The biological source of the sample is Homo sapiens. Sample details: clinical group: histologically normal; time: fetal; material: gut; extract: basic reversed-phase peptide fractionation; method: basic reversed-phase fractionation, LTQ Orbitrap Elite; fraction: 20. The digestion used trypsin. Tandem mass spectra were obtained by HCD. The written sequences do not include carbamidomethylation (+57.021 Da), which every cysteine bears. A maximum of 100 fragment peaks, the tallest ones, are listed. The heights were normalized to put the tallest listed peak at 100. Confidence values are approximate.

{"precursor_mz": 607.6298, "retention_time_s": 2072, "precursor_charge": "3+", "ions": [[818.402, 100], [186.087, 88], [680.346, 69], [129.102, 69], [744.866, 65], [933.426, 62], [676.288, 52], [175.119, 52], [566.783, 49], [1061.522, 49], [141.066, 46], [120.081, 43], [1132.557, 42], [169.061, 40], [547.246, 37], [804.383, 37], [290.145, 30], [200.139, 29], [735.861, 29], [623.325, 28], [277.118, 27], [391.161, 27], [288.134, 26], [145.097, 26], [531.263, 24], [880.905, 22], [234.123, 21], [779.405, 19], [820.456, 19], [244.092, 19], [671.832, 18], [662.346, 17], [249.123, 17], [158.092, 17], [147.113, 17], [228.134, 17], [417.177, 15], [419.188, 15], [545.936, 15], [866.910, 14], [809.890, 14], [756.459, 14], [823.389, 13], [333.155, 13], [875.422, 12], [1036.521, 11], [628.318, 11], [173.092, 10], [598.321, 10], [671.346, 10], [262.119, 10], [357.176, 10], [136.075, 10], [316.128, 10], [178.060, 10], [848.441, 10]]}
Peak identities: 175.119 y1; 290.145 y2; 419.188 y3; 547.246 y4; 676.288 y5; 804.383 y6; 933.426 y7; 1061.522 y8; 531.263 y8 2+; 1132.557 y9; 566.783 y9 2+; 623.325 y10 2+; 680.346 y11 2+; 744.866 y12 2+; 818.402 y13 2+; 545.936 y13 3+; 875.422 y14 2+; 186.087 b2; 333.155 b3; 671.346 y11-H2O 2+; 671.832 y11-NH3 2+; 735.861 y12-H2O 2+; 809.890 y13-NH3 2+; 866.910 y14-NH3 2+; 169.061 b2-NH3; 316.128 b3-NH3; 158.092 a2; 200.139 int(AK); 228.134 int(NL); 234.123 int(NF-CO); 244.092 int(EN); 249.123 int(FE-CO); 262.119 int(NF); 277.118 int(FE); 357.176 int(ENL); 391.161 int(NFE); 120.081 Imm-F
Candidate: ANFENLAKEKEQEDR
Reliability: 0.99
Calculated monoisotopic mass: 1819.8701 Da; Intensity explained: 76%; Bond coverage: 14 of 14; Taxon: Homo sapiens; Measured neutral mass: 1819.868 Da; Stretches of unproven order: none